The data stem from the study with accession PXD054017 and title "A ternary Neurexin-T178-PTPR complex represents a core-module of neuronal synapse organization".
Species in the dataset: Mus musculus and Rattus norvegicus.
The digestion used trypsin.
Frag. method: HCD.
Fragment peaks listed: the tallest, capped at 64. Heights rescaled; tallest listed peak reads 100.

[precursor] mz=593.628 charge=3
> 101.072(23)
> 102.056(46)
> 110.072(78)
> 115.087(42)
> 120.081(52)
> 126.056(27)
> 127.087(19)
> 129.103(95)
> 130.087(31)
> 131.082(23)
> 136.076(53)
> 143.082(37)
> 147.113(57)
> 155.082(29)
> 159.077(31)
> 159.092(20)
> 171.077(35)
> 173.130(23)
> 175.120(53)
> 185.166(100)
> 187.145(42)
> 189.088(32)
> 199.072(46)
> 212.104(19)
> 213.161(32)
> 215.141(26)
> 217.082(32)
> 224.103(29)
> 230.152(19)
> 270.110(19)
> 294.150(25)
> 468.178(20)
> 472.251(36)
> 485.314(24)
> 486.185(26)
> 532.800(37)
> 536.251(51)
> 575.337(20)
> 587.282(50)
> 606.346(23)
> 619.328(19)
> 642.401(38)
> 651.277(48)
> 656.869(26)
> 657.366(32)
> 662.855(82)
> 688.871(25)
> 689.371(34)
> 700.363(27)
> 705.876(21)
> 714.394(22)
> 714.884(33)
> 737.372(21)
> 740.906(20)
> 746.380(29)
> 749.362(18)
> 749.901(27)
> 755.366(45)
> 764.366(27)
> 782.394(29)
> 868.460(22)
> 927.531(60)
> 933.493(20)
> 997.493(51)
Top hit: ESADTLRLELDGGQM[Oxidation]K (99%)
Modifications: oxidation on M15
Elemental formula: C72H123N21O29S
Calculated mass: 1777.8516 Da
Intensity explained: 43%
Fragment annotation:
147.113: y1
294.150: y2
536.251: y5
651.277: y6
764.366: y7
688.871: y12²⁺
746.380: y13²⁺
217.082: b2
129.103: y1-H2O
130.087: y1-NH3
230.152: y2-CH4SO
472.251: y5-CH4SO
587.282: y6-CH4SO
700.363: y7-CH4SO
656.869: y12-CH4SO²⁺
737.372: y13-H2O²⁺
199.072: b2-H2O
270.110: b3-H2O
486.185: b5-H2O
755.366: b7-H2O
868.460: b8-H2O
997.493: b9-H2O
102.056: a1
189.088: a2
101.072: Imm-Q
657.366: y12-CH4SO²⁺+i
689.371: y12²⁺+i